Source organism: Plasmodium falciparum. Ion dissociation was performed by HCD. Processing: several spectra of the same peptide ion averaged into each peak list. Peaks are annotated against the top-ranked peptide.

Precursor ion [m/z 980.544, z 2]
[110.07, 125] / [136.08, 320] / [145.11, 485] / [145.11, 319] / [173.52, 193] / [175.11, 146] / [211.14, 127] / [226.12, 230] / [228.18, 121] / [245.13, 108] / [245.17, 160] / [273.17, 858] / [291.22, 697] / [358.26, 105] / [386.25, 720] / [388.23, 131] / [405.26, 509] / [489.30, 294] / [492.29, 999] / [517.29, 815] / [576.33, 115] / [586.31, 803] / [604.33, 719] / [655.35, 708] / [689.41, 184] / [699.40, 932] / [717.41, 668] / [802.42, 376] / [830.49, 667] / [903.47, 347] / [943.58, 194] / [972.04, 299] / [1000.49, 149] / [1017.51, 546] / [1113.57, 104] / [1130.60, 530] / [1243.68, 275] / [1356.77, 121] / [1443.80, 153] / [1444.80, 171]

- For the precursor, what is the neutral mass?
  Take the m/z, subtract 1.00728, multiply what remains by 2, and you get 1959.073 Da.

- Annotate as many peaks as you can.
  291.22 [y(1)], 405.26 [y(2)], 492.29 [y(3)], 655.35 [y(4)], 802.42 [y(5)], 903.47 [y(6)], 1017.51 [y(7)], 1130.60 [y(8)], 1243.68 [y(9)], 1356.77 [y(10)], 1443.80 [y(11)], 273.17 [b(1)], 386.25 [b(2)], 517.29 [b(3)], 604.33 [b(4)], 717.41 [b(5)], 830.49 [b(6)], 943.58 [b(7)], 388.23 [y(2)-NH3], 1000.49 [y(7)-NH3], 1113.57 [y(8)-NH3], 586.31 [b(4)-H2O], 699.40 [b(5)-H2O], 245.17 [a(1)], 358.26 [a(2)], 489.30 [a(3)], 576.33 [a(4)], 689.41 [a(5)], 972.04 [prec-NH3^2], 245.13 [internal LM], 136.08 [imm Y], 145.11 [intact tag], 1444.80 [y(11) 13C]

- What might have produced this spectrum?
  [iTRAQ4plex]-QLMSLIINTFYSNK[iTRAQ4plex]
P(correct): 0.99

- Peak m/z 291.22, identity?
  At m/z 291.22: y(1), corresponding to the last residue (K), charge 1+.